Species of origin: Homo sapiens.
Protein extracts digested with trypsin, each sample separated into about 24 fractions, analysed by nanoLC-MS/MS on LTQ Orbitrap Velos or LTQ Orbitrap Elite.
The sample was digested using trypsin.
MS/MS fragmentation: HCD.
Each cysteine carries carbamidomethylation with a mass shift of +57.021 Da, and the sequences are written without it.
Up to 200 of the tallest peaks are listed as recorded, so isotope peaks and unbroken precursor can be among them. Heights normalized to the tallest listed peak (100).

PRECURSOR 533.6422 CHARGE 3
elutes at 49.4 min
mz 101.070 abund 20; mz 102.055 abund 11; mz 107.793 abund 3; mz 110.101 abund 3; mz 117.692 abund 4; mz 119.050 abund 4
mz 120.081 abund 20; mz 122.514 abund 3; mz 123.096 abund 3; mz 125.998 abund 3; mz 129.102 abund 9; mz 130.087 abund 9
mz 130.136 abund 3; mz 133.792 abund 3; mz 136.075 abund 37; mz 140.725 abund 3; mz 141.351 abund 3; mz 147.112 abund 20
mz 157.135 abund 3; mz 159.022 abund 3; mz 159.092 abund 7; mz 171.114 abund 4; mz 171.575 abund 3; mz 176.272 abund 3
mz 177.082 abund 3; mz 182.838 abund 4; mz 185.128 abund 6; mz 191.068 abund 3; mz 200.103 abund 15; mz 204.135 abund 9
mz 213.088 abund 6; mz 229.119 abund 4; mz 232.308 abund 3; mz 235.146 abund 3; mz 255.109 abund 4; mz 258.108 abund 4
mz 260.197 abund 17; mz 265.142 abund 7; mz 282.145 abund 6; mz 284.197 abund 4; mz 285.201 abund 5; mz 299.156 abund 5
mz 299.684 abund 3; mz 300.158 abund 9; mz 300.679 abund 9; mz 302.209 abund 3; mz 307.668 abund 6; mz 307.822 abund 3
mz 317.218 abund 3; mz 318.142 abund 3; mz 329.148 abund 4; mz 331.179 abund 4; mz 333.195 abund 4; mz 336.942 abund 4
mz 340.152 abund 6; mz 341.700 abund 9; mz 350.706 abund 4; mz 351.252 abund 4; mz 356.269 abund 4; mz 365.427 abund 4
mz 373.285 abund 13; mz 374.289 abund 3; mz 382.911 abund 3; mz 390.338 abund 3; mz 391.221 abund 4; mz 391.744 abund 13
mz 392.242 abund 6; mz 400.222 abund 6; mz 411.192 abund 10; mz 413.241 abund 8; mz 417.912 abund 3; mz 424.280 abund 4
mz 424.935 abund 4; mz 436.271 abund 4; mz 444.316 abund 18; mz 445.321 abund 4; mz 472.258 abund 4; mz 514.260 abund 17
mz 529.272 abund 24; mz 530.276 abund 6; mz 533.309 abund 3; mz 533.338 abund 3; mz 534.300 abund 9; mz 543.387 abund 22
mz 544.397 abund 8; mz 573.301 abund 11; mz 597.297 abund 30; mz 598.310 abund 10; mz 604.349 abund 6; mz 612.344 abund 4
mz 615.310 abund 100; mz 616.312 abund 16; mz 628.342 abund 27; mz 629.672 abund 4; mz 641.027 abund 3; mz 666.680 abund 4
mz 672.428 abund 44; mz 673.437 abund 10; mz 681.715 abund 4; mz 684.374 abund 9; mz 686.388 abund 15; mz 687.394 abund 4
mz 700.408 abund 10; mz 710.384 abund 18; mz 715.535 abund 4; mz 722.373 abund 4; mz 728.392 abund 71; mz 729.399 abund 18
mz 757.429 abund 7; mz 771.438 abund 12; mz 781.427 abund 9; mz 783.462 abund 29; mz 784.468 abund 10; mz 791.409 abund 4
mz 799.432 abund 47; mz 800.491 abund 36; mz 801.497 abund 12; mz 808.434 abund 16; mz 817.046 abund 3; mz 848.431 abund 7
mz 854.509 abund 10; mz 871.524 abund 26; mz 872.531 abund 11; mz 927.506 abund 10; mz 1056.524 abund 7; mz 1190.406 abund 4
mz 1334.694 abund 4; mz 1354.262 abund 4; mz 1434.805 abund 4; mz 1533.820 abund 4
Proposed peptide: [+42.0106]-SRLDTLAQEVALLK - 0.99
Elemental formula: C70H123N19O23
Error: +0.5 ppm
Share of listed intensity explained: 61%
Cleavages seen: 10 of 13
From protein: Tetranectin (CLEC3B, P05452)
Protein positions: 49-62
Precursor neutral mass: 1597.905 Da
Order not fixed by the main ion series: S1-D4
Peak assignments: imm(Q) (101.070) | a(1) (102.055) | y(1)-H2O (129.102) | y(1)-NH3 (130.087) | y(1) (147.112) | int(LA-CO) (157.135) | int(VA) (171.114) | int(LA) (185.128) | int(AQ) (200.103) | int(LD) (229.119) | int(QE) (258.108) | y(2) (260.197) | int(VAL) (284.197) | b(5)-H2O²⁺ (299.156) | int(AQE) (329.148) | y(3) (373.285) | y(3) isotope (374.289) | b(7)-H2O²⁺ (391.221) | y(7)-H2O²⁺ (391.744) | y(7)-H2O²⁺ isotope (392.242) | b(7)²⁺ (400.222) | int(EVAL) (413.241) | y(8)²⁺ (436.271) | y(4) (444.316) | y(4) isotope (445.321) | b(4) (514.260) | y(5) (543.387) | b(5)-H2O (597.297) | b(5) (615.310) | b(5) isotope (616.312) | y(6) (672.428) | y(6) isotope (673.437) | b(6)-H2O (710.384) | b(6) (728.392) | b(6) isotope (729.399) | a(7) (771.438) | b(7)-H2O (781.427) | y(7)-NH3 (783.462) | y(7)-NH3 isotope (784.468) | b(7) (799.432) | y(7) (800.491) | y(7) isotope (801.497) | y(8)-NH3 (854.509) | y(8) (871.524) | y(8) isotope (872.531) | b(8) (927.506) | b(9) (1056.524) | b(13)-H2O (1434.805)